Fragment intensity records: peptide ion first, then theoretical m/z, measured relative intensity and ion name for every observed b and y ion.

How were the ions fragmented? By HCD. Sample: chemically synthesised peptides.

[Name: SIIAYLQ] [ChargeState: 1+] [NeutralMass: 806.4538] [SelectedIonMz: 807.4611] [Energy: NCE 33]
mass/charge|rel_int|assignment
147.08|5601|y1
201.12|5801|b2
260.16|4900|y2
314.21|10000|b3
385.24|9102|b4
423.22|2100|y3
548.31|2100|b5
$$$$

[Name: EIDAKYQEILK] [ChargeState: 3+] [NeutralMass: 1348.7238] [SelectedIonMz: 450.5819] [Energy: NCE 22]
mass/charge|rel_int|assignment
147.11|300|y1
243.13|100|b2
260.20|300|y2
373.28|300|y3
397.23|200|y6^2
461.27|1400|y7^2
496.79|2200|y8^2
502.32|600|y4
554.31|10000|y9^2
610.85|200|y10^2
630.38|300|y5
793.45|600|y6
$$$$

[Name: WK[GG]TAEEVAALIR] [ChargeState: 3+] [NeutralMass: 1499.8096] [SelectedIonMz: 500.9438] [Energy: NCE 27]
mass/charge|rel_int|assignment
175.12|500|y1
236.67|100|y4^2
272.18|500|y5^2
288.20|1000|y2
321.72|400|y6^2
365.68|300|b5^2
401.29|2600|y3
429.22|300|b2
430.20|1100|b6^2
472.32|6201|y4
479.74|800|b7^2
515.25|300|b8^2
530.27|200|b3
543.36|10000|y5
550.77|100|b9^2
601.31|400|b4
642.43|1600|y6
657.87|200|y11^2
730.35|1300|b5
771.47|500|y7
859.39|6699|b6
958.46|1200|b7
1029.50|100|b8
1100.54|200|b9
$$$$

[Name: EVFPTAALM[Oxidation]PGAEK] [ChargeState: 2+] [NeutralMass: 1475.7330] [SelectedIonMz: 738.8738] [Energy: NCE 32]
mass/charge|rel_int|assignment
147.11|400|y1
229.12|7998|b2
276.16|600|y2
347.19|300|y3
376.19|600|b3
381.20|200|y7^2
404.21|300|y4
452.23|100|y9^2
501.27|10000|y5
502.76|200|y10^2
551.28|7300|y11^2
624.82|2200|y12^2
645.32|100|b6
648.30|2400|y6
716.36|100|b7
761.39|2400|y7
829.45|100|b8
832.42|3201|y8
903.46|3999|y9
1004.51|3601|y10
1101.56|6001|y11
1248.63|600|y12
$$$$

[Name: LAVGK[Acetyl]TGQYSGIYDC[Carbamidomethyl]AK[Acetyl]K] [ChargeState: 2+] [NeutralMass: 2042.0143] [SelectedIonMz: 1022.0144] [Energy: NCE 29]
mass/charge|rel_int|assignment
147.11|2400|y1
185.13|7402|b2
284.20|3000|b3
317.22|7002|y2
341.22|3899|b4
388.26|2800|y3
511.32|3201|b5
548.29|9902|y4
612.37|1500|b6
663.31|6802|y5
669.39|600|b7
797.45|1600|b8
826.38|10000|y6
828.39|3701|b15^2
939.46|1600|y7
996.48|6602|y8
1083.51|8799|y9
1246.58|5898|y10
1374.64|700|y11
1431.66|4700|y12
1532.70|3401|y13
1759.83|600|y15
$$$$

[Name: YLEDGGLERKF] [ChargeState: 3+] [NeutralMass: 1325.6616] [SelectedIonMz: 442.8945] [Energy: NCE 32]
mass/charge|rel_int|assignment
166.09|3899|y1
277.15|2700|b2
294.18|1200|y2
346.71|1200|y5^2
375.22|2600|y6^2
403.73|7998|y7^2
450.28|4399|y3
461.24|6499|y8^2
517.25|5601|b9^2
525.76|4099|y9^2
579.32|7900|y4
582.31|2000|y10^2
692.41|2700|y5
749.43|3799|y6
806.45|10000|y7
921.48|10000|y8
1050.52|2000|y9
$$$$